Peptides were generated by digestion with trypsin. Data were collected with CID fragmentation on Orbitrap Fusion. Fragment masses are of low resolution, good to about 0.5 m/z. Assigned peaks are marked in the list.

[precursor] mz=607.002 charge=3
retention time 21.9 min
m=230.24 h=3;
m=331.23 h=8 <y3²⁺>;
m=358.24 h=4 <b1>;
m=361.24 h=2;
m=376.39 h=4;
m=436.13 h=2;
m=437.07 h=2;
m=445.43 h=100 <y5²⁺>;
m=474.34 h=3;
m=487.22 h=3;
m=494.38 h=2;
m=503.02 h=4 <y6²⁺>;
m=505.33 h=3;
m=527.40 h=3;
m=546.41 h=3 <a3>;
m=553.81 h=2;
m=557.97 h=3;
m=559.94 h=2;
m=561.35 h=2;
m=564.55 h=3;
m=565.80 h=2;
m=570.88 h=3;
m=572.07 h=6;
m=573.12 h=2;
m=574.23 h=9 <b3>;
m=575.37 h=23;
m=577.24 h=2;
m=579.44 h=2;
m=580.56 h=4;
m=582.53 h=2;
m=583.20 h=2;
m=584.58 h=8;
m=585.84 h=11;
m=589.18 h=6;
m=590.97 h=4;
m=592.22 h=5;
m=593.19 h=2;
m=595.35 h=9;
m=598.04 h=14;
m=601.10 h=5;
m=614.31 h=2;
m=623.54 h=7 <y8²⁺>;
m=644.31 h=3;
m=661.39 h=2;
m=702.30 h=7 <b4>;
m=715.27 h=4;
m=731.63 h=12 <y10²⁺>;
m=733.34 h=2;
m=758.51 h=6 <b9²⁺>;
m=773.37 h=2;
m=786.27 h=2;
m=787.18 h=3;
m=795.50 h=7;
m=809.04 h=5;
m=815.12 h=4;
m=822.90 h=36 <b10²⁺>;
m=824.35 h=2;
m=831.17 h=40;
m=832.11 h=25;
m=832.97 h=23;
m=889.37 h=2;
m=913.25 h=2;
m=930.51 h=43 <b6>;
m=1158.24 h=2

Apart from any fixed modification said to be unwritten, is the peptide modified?
Yes - a TMT 6/10/11-plex tag on the N-terminus and a TMT 6/10/11-plex tag on K9.

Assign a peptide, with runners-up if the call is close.
[TMT6plex]-QSEQLDVEK[TMT6plex]ER 0.99